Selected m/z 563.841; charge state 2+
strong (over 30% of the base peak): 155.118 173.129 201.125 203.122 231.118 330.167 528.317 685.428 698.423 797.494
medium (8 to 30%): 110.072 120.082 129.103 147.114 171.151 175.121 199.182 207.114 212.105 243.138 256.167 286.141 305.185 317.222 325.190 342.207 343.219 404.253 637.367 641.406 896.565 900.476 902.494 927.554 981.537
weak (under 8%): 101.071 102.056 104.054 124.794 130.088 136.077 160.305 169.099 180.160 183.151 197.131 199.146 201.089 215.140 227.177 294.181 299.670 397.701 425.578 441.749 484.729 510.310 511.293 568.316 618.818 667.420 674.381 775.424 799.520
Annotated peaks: 528.317 -> y5, 231.118 -> b2, 203.122 -> a2, 698.423 -> y7, 797.494 -> y8, 129.103 -> y1-H2O, 896.565 -> y9, 325.190 -> int IPN, 147.114 -> y1, 641.406 -> y6, 317.222 -> y3, 256.167 -> int VVG, 511.293 -> y5-NH3, 104.054 -> imm(M), 130.088 -> y1-NH3
Best candidate: VMVVGIPNIGK
Reliability: very strong
Modified residues: none
Molecular formula: C51H91N13O13S
Explained intensity: 41%
Bond coverage: 7 of 10
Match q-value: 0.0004
Protein match: Ribosome biogenesis GTPase A (DEACI_0885, A0A8S0XCP4)

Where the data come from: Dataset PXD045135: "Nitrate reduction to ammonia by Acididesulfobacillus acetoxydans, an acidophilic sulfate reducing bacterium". In terms of species, the sample is from Acididesulfobacillus acetoxydans. The sample was digested using trypsin. The spectra come from Orbitrap Exploris 480, and fragmentation was by HCD.